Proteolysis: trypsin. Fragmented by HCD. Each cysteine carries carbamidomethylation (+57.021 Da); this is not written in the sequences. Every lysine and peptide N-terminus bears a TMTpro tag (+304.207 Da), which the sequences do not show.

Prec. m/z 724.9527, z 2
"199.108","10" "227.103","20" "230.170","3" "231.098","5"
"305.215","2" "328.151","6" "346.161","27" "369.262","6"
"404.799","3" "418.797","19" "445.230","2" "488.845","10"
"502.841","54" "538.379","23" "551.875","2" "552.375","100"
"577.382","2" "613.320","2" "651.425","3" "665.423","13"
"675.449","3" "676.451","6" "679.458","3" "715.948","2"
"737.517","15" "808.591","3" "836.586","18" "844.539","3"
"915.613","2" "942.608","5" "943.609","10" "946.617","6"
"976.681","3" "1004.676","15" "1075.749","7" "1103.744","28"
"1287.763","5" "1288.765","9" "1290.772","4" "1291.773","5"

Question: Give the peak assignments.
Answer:
- 346.161: y3
- 445.230: y4
- 613.320: y6
- 737.517: b1
- 836.586: b2
- 1004.676: b4
- 502.841: b4^2+
- 1103.744: b5
- 552.375: b5^2+
- 665.423: b7^2+
- 231.098: y2-18
- 328.151: y3-18
- 808.591: a2
- 976.681: a4
- 1075.749: a5
- 715.948: prec-18^2+
- 199.108: int(PE-28)
- 227.103: int(PE)
- 305.215: cleaved tag

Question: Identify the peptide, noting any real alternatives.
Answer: KVPAVPET
Probability correct: 99%

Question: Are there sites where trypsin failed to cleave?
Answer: The chain stayed uncut after K1, which makes 1.

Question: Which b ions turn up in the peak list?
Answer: b1, b2, b4, b5 and b7.

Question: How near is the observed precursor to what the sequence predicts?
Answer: Calculated m/z: 724.9521; error: +0.9 ppm.

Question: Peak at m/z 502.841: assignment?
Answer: The peak at m/z 502.841 belongs to b4^2+, i.e. the first 4 residues (KVPA), charge 2+.